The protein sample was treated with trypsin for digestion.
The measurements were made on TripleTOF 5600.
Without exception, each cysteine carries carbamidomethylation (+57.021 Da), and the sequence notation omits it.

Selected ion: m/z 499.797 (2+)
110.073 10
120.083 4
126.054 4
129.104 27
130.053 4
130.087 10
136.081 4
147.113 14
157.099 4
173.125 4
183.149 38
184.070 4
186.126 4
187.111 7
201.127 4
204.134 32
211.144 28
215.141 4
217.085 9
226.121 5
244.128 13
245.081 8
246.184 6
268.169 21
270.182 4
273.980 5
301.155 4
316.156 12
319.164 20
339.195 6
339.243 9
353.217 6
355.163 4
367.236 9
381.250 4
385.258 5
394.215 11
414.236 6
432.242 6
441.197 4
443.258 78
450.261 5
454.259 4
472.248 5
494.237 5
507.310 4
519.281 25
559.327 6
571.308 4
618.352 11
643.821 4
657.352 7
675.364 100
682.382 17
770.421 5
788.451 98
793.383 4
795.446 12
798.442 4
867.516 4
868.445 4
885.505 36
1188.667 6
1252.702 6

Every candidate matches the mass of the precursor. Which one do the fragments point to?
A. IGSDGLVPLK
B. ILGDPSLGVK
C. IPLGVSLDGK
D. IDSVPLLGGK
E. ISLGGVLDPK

IPLGVSLDGK, candidate C.

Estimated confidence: almost certain, 99%
Matched peaks: {"147.113": "y1", "204.134": "y2", "319.164": "y3", "432.242": "y4", "519.281": "y5", "618.352": "y6", "675.364": "y7", "788.451": "y8", "885.505": "y9", "443.258": "y9^2", "211.144": "b2", "381.250": "b4", "795.446": "b8", "129.104": "y1-H2O", "130.087": "y1-NH3", "187.111": "y2-NH3", "301.155": "y3-H2O", "414.236": "y4-H2O", "657.352": "y7-H2O", "183.149": "a2", "226.121": "internal GVS-H2O", "244.128": "internal GVS", "270.182": "internal LGV", "367.236": "internal PLGV"}